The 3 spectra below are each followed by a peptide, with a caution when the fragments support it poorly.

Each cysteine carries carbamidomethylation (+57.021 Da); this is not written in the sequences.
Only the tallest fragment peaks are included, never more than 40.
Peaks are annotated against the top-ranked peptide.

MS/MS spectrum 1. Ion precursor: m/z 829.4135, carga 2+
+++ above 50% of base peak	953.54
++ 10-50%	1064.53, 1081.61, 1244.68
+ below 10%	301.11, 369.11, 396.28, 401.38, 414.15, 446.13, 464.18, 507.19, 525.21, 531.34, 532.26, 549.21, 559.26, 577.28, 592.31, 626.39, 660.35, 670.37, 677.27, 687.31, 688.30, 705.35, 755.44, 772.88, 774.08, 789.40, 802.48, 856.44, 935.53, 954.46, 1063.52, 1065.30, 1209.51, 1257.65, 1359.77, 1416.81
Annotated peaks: 401.38 = y3 +ILR, 626.39 = y5 +QD[Dehydrated], 755.44 = y6 +E, 856.44 = y7 +T, 953.54 = y8 +P, 1081.61 = y9 +Q, 1244.68 = y10 +Y, 1416.81 = y12 +GD, 772.88 = y14²⁺ +GA, 414.15 = b5, 577.28 = b6 +Y, 705.35 = b7 +Q, 802.48 = b8 +P, 1257.65 = b12, 935.53 = y8-H2O, 1064.53 = y9-NH3, 396.28 = b5-H2O, 559.26 = b6-H2O, 687.31 = b7-H2O, 677.27 = a7, 954.46 = y8 M+1
Sequence: IGAGDYQPTEQD[Dehydrated]ILR
Confidence: likely
Next best: IGAGDYQPTE[Dehydrated]QDILR (long shot)
Positional isomers that this scan does not fully resolve.
Species: Mus musculus
Measured neutral mass: 1656.812 Da

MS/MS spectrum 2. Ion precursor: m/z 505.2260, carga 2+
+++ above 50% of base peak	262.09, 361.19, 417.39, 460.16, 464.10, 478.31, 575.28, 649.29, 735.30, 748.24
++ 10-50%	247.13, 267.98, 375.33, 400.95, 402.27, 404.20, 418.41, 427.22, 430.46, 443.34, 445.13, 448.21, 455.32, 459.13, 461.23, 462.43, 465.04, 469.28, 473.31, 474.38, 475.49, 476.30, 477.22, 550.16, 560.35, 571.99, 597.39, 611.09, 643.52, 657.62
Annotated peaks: 262.09 = y2 +SR, 361.19 = y3 +V, 460.16 = y4 +V, 575.28 = y5 +D, 735.30 = y6 +C, 550.16 = b4, 649.29 = b5 +V, 748.24 = b6 +V, 247.13 = a2
Sequence: [Formyl]-M[Oxidation]VCDVVSR
Confidence: very likely
Modifications: formylation on the N-terminus and oxidation on M1
Backbone bonds with an ion: 5 of 7
Measured neutral mass: 1008.437 Da
Residues whose order the peaks leave open: M1-V2, S7-R8

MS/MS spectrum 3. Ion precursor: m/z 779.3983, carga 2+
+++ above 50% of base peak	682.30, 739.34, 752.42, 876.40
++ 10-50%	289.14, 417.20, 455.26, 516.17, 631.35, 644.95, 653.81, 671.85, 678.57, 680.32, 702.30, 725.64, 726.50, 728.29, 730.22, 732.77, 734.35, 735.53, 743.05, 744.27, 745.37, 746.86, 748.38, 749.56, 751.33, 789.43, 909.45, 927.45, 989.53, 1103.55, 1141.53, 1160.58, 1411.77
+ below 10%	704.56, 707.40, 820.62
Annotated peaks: 289.14 = y3 +AAK, 417.20 = y4 +Q, 516.17 = y5 +V, 631.35 = y6 +D, 702.30 = y7 +A, 789.43 = y8 +S, 876.40 = y9 +S, 989.53 = y10 +L, 1103.55 = y11 +N, 1160.58 = y12 +G, 644.95 = y13²⁺ +Q, 680.32 = y14²⁺ +A, 455.26 = b5, 682.30 = b7 +NL, 927.45 = b10 +SSA, 1141.53 = b12 +DV, 1411.77 = b15 +QAA, 751.33 = b8-H2O, 752.42 = b8-NH3, 909.45 = b10-H2O
Sequence: [Formyl]-AVAQGNLSSADVQAAK
Confidence: likely
Measured neutral mass: 1556.782 Da

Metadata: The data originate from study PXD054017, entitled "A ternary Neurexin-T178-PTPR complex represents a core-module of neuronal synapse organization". Organisms in this study: Mus musculus and Rattus norvegicus. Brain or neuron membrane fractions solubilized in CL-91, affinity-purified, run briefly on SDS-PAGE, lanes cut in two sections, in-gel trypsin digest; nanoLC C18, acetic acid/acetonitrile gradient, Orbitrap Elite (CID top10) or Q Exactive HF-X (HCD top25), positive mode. Experimental condition: material: brain membrane fraction; treatment: affinity purification with anti-NXPH1; method: Orbitrap Elite, CID top10. Digestion protease: trypsin. Peptide fragmentation: CID. Fragment masses are of low resolution, good to about 0.5 m/z.